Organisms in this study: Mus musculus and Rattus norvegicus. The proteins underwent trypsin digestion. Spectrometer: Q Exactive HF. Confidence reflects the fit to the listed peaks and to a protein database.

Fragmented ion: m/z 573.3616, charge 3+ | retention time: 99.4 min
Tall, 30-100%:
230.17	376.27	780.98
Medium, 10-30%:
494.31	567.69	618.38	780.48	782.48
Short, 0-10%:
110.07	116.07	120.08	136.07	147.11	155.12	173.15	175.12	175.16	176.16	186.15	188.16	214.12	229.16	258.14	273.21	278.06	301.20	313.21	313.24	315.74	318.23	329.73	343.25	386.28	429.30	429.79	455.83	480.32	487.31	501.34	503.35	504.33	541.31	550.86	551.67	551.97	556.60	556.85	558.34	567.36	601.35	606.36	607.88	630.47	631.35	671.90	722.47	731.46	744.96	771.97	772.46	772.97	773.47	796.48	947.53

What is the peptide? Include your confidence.
[+229.1629]-AK[+229.1629]LSELNQK[+229.1629] (0.99)

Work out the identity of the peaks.
230.17 → cleaved tag
376.27 → y(1)
567.69 → precursor-17^3+
494.31 → b(5)^2+
618.38 → y(3)
504.33 → y(2)
273.21 → a(1)
301.20 → b(1)
429.79 → b(4)^2+
731.46 → y(4)
550.86 → b(6)^2+
567.36 → precursor-18^3+
607.88 → b(7)^2+
386.28 → b(3)^2+
487.31 → y(2)-17
329.73 → b(2)^2+
671.90 → b(8)^2+
630.47 → a(2)
601.35 → y(3)-17
947.53 → y(6)